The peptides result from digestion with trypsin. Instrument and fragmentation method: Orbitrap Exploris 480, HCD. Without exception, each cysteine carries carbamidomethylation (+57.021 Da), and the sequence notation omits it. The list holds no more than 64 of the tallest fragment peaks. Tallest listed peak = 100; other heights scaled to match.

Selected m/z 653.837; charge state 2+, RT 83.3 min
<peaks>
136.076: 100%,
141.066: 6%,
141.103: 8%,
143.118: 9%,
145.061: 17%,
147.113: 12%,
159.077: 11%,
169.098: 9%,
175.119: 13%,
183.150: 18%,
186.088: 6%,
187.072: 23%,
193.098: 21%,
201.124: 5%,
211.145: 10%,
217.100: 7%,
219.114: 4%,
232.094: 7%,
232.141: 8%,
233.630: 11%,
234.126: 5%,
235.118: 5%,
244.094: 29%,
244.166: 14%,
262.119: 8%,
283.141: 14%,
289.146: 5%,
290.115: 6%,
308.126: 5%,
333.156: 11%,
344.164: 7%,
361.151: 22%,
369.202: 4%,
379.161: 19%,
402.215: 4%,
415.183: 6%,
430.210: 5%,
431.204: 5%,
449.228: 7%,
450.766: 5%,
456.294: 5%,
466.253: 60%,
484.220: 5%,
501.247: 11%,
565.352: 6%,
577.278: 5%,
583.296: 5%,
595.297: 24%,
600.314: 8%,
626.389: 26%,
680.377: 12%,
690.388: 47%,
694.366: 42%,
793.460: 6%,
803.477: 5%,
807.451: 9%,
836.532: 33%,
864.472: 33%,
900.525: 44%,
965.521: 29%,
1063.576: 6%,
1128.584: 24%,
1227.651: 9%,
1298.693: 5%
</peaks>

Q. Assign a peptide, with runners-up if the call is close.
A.
1. ADGYPLPM[+15.9949]VSIK [0.99]

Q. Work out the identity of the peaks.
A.
| m/z | ion |
|---|---|
| 136.076 | imm Y |
| 690.388 | y(6) |
| 900.525 | y(8) |
| 836.532 | y(8)-CH4SO |
| 244.094 | b(3) |
| 626.389 | y(6)-CH4SO |
| 187.072 | b(2) |
| 147.113 | y(1) |
| 159.077 | a(2) |
| 344.164 | int. PM[+15.9949]V |
| 803.477 | y(7) |
| 450.766 | y(8)^2 |